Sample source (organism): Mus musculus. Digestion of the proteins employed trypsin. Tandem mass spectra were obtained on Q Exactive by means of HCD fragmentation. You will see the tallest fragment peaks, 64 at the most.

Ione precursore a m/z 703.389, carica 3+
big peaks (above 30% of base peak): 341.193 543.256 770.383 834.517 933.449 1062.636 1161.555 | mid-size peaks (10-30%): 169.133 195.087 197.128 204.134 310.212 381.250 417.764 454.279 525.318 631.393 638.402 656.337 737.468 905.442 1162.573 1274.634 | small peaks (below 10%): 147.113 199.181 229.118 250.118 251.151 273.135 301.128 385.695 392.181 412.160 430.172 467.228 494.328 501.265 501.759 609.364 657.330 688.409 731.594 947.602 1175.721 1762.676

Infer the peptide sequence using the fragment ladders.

The uncharged mass of the precursor at m/z 703.389 (3+) is 2107.145 Da.

y series, read from the C-terminus, starting from water plus a proton (19.018):
y1 147.113: +128.095 = K
y2 204.134: +57.021 = G
y3 341.193: +137.059 = H
y4 454.279: +113.086 = L/I
y5 525.318: +71.039 = A
y6 638.402: +113.084 = L/I
y7 737.468: +99.066 = V
y8 834.517: +97.049 = P
y9 947.602: +113.085 = L/I
y10 1062.636: +115.034 = D
y11 1175.721: +113.085 = L/I
Remainder from the last y ion to MH+: 932.43 = a stretch of undetermined residues

The b ladder begins at 1.007 (a proton) and is read from the N-terminus:
b2 301.128: +300.121 = a gap, perhaps H + Y, or N + W
b3 430.172: +129.044 = E
b4 543.256: +113.084 = L/I
b5 656.337: +113.081 = L/I
b6 770.383: +114.046 = N
b7 933.449: +163.066 = Y
b9 1161.555: +228.106 = a gap, perhaps D + L/I, or E + V, or M + P
b10 1274.634: +113.079 = L/I

The steps fix (300.121 Da)ELLNYLDLPVLALHGK, where a mass stands for residues that they leave open. Leu and Ile weigh the same, so both are written L.

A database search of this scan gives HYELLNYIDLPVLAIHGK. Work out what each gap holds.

HY weighs 300.122, for the gap of 300.121.
Total: 2107.147 Da calculated, 2107.145 Da from the precursor.

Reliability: 0.99
Assigned peaks:
  147.113 y1
  169.133 int. PV-CO
  195.087 int. HG
  197.128 int. PV
  204.134 y2
  229.118 int. ID
  251.151 int. IH
  273.135 a2
  301.128 b2
  310.212 int. LPV
  341.193 y3
  381.250 int. PVLA
  385.695 b6++
  392.181 int. YID
  412.160 b3-H2O
  417.764 y8++
  430.172 b3
  454.279 y4
  467.228 b7++
  525.318 y5
  543.256 b4
  631.393 int. PVLAIH
  638.402 y6
  656.337 b5
  737.468 y7
  770.383 b6
  834.517 y8
  933.449 b7
  947.602 y9
  1062.636 y10
  1161.555 b9
  1175.721 y11
  1274.634 b10